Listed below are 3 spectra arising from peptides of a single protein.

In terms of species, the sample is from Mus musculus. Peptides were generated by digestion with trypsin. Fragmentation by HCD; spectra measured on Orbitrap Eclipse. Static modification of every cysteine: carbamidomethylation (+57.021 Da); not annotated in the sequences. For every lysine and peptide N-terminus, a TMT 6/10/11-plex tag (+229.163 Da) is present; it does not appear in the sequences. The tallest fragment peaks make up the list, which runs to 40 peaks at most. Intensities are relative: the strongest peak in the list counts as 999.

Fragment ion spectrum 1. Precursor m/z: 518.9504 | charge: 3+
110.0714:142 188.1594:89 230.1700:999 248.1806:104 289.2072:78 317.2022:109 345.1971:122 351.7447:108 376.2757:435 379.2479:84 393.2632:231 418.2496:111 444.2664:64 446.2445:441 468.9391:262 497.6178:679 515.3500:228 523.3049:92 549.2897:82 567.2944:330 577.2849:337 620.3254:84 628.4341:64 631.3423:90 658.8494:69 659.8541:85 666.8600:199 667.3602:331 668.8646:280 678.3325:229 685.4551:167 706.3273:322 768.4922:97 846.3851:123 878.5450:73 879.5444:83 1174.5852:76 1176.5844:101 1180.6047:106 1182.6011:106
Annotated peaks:
m/z 376.28: y1+
m/z 351.74: y4++
m/z 317.20: b1+
m/z 446.24: b2+
m/z 577.28: b3+
m/z 706.33: b4+
m/z 515.35: y2-NH3+
m/z 628.43: y3-NH3+
m/z 685.46: y4-NH3+
m/z 846.39: b6-CH4SO+
m/z 289.21: a1+
m/z 418.25: a2+
m/z 549.29: a3+
m/z 678.33: a4+
m/z 497.62: precursor-CH4SO+++
m/z 230.17: cleaved tag
Sequence: SEMEM[Oxidation]GLRK
Assignment confidence: 99%

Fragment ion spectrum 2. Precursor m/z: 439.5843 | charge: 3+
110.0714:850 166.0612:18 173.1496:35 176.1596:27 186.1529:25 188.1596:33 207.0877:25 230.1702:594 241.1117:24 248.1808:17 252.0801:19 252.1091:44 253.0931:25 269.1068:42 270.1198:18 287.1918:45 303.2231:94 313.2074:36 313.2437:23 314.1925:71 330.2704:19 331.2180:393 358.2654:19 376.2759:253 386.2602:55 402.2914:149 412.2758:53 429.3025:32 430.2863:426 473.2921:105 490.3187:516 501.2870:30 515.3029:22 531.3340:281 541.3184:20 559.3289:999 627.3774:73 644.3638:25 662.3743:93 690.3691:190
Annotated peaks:
m/z 376.28: y1+
m/z 490.32: y2+
m/z 627.38: y3+
m/z 314.19: y3++
m/z 331.22: b1+
m/z 430.29: b2+
m/z 559.33: b3+
m/z 690.37: b4+
m/z 358.27: y1-H2O+
m/z 473.29: y2-NH3+
m/z 412.28: b2-H2O+
m/z 541.32: b3-H2O+
m/z 303.22: a1+
m/z 402.29: a2+
m/z 531.33: a3+
m/z 662.37: a4+
m/z 241.11: int(MH-CO)
m/z 252.11: int(HN)
m/z 269.11: int(MH)
m/z 110.07: immonium H
m/z 230.17: cleaved tag
Sequence: TVEMHNK
Assignment confidence: 99%

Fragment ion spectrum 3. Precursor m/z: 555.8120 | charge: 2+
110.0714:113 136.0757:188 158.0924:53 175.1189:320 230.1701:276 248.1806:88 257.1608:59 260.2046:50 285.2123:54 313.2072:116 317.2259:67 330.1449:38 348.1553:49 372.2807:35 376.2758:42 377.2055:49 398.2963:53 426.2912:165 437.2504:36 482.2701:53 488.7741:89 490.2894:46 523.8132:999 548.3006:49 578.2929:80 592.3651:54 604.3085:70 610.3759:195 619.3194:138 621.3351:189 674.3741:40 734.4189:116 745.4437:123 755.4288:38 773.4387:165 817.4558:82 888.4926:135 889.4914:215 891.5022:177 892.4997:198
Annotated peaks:
m/z 175.12: y1+
m/z 437.25: y3+
m/z 621.34: y5+
m/z 734.42: y6+
m/z 377.21: b1+
m/z 490.29: b2+
m/z 674.37: b4+
m/z 158.09: y1-NH3+
m/z 257.16: y2-NH3+
m/z 604.31: y5-NH3+
m/z 426.29: b2-CH4SO+
m/z 610.38: b4-CH4SO+
m/z 773.44: b5-CH4SO+
m/z 523.81: precursor-CH4SO++
m/z 330.14: int(PSY-H2O)
m/z 348.16: int(PSY)
m/z 136.08: immonium Y
m/z 230.17: cleaved tag
Sequence: M[Oxidation]LPSYVR
Assignment confidence: 99%

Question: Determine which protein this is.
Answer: Hexokinase-1 (Hk1, P17710).

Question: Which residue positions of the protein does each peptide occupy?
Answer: SEMEMGLRK (549-557), MLPSYVR (567-573), TVEMHNK (608-614).

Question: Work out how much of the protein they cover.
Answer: The protein has 974 residues and they cover 23 of them (2%).